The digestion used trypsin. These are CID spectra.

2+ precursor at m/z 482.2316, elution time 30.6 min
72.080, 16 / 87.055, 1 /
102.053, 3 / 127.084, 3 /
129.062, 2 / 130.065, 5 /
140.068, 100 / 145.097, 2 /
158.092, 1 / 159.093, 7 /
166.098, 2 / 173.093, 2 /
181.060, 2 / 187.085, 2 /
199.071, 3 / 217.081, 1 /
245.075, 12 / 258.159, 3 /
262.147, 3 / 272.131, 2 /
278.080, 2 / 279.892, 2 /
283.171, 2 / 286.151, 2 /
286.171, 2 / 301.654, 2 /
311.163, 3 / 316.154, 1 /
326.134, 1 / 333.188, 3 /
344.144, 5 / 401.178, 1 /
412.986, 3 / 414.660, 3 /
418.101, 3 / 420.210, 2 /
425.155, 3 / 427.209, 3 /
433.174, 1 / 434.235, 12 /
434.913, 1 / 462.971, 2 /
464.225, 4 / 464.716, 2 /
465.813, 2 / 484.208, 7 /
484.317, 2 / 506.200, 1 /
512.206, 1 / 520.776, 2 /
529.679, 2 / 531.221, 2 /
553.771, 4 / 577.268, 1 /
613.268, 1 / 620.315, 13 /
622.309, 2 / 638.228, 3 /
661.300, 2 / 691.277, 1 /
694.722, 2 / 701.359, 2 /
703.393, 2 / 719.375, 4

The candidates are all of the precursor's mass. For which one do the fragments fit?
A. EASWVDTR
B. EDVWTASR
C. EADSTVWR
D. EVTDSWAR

Answer: B
How many b and y ions match? 0 for A, 7 for B, 0 for C and 0 for D.

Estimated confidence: near certain
Peak assignments:
- V immonium, 72.080
- a1, 102.053
- y1-NH3, 158.092
- W immonium, 159.093
- a2, 217.081
- b2, 245.075
- y2, 262.147
- y5-H2O(2+), 301.654
- a3, 316.154
- b3-H2O, 326.134
- y3, 333.188
- b3, 344.144
- internal DVW, 401.178
- y4, 434.235
- b4-H2O, 512.206
- b5-H2O, 613.268
- y5, 620.315
- y6-H2O, 701.359
- y6, 719.375